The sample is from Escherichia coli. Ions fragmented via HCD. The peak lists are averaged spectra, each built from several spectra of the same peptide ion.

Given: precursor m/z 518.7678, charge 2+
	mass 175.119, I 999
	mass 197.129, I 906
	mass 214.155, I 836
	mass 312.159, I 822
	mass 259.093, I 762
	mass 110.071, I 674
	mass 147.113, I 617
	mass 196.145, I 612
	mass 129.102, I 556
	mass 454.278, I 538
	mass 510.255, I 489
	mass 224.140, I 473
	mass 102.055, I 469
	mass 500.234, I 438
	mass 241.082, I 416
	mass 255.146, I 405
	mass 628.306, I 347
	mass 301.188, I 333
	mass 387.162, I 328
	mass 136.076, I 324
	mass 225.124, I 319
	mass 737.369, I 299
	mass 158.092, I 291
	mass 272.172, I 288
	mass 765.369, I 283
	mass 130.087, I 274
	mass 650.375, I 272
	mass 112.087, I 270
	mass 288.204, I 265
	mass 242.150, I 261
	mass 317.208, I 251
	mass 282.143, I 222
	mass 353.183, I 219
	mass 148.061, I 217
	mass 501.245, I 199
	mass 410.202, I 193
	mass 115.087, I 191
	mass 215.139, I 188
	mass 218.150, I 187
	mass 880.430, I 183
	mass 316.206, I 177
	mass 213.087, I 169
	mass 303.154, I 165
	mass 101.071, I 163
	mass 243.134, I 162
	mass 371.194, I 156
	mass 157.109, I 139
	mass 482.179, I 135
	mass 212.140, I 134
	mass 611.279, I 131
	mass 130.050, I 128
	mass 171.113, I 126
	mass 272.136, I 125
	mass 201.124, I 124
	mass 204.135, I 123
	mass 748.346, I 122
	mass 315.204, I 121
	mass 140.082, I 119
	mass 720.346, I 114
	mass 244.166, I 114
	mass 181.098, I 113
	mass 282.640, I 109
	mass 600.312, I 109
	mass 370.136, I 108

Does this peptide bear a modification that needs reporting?
No.

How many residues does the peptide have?
Peptide length = 8 residues.

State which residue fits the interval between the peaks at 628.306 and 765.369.
The gap comes to 137.063. The residue that fits is histidine (H), residue mass 137.059.

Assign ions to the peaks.
y1 175.119
y2 272.172
y5 650.375
y7 880.430
b2 272.136
b3 387.162
b5 628.306
b6 765.369
y1-H2O 157.109
y1-NH3 158.092
y2-NH3 255.146
b3-NH3 370.136
b5-NH3 611.279
b6-NH3 748.346
a5 600.312
a6 737.369
p-NH3 2+ 510.255
immonium Q 101.071
immonium H 110.071
immonium R-NH3 112.087

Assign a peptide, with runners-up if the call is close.
RDDLQHPR (firm)

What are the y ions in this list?
y1, y2, y5 and y7.

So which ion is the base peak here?
The ion y1 gives the peak at m/z 175.119; it corresponds to the last residue (R), charge 1+.